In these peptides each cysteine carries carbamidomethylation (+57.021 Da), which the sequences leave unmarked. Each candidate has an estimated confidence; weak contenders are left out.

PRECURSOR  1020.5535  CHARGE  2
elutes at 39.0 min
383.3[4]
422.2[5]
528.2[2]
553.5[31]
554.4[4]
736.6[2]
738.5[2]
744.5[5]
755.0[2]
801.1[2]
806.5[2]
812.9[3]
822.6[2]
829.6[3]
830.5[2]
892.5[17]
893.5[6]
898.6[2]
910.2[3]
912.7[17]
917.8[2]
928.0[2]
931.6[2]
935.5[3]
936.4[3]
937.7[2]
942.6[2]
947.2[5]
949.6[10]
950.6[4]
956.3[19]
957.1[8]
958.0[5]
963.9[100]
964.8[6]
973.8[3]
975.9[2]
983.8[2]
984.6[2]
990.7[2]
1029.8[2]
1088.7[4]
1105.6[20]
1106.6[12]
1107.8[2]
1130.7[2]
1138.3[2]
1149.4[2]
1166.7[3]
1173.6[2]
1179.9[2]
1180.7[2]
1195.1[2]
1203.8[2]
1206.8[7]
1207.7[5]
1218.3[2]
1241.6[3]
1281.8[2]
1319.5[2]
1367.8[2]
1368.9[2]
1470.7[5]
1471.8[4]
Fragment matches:
  528.2 y6
  738.5 y8 +PI
  892.5 y10 +PG
  1105.6 y12 +GR
  744.5 y16 2+
  829.6 y18 2+ +GL
  956.3 y21 2+ +GPV
  383.3 b4
  935.5 b10
  1088.7 y12-NH3
  1203.8 y13-NH3
  1470.7 y16-NH3
  422.2 b5-H2O
  553.5 y12 2+ or b6
  893.5 y10 isotope
  1106.6 y12 isotope
  1471.8 y16-NH3 isotope
ID: EGPVGLPGIDGRPGPIGPAGAR (0.90)
Formula: C89H146N28O27
Calculated mass: 2039.0912 Da
Error: +0.6 ppm
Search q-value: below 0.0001
Taxon: Homo sapiens
Residues whose order the peaks leave open: G2-V4, G5-L6, P7-D10, G11-R12, P13-G14, P15-I16, G17-R22

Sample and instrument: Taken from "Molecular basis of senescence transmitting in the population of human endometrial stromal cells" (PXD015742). Taxonomy: Homo sapiens. Sample details: strain: endometrial stromal cells from menstrual blood; material: conditioned medium (secretome); treatment: untreated (young control); medium: serum-free DMEM/F12, 16 h conditioning. Protein digestion was performed with trypsin. Acquisition instrument: LTQ Orbitrap Velos. MS2 resolution: low (0.5 m/z tolerance).